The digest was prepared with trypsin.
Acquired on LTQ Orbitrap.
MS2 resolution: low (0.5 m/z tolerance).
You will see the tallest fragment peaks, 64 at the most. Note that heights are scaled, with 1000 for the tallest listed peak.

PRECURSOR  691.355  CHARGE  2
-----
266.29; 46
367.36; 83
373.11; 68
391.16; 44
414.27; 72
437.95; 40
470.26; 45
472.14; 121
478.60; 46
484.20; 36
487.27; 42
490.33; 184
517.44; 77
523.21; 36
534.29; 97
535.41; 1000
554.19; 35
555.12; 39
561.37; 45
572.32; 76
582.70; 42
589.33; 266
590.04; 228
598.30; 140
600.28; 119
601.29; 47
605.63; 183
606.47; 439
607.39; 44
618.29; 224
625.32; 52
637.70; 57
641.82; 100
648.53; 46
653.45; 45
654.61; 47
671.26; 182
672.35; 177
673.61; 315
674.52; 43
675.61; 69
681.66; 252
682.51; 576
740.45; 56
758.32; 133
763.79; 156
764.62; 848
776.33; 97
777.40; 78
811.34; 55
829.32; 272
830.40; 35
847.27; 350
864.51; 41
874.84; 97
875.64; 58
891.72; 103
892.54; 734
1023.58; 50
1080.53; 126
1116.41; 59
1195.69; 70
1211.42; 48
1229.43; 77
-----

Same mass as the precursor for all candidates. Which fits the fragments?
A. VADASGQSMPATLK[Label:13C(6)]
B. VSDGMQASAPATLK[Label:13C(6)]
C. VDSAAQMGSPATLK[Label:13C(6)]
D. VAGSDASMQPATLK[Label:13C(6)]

It's B: VSDGMQASAPATLK[Label:13C(6)]. b and y ions matched to peaks: 11 for A, 18 for B, 12 for C and 11 for D.

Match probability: 99%
Annotated peaks: {"266.29": "y2", "367.36": "y3", "472.14": "b5-H2O", "490.33": "b5", "517.44": "y5-H2O", "535.41": "y5", "589.33": "y6-NH3 or y12-H2O++", "598.30": "y12++", "600.28": "b6-H2O", "606.47": "y6", "607.39": "y6 iso1", "618.29": "b6", "641.82": "y13++", "671.26": "b7-H2O", "682.51": "precursor-H2O++", "758.32": "b8-H2O", "764.62": "y8", "776.33": "b8", "829.32": "b9-H2O", "847.27": "b9", "892.54": "y9", "1023.58": "y10", "1080.53": "y11", "1116.41": "b12", "1195.69": "y12", "1229.43": "b13"}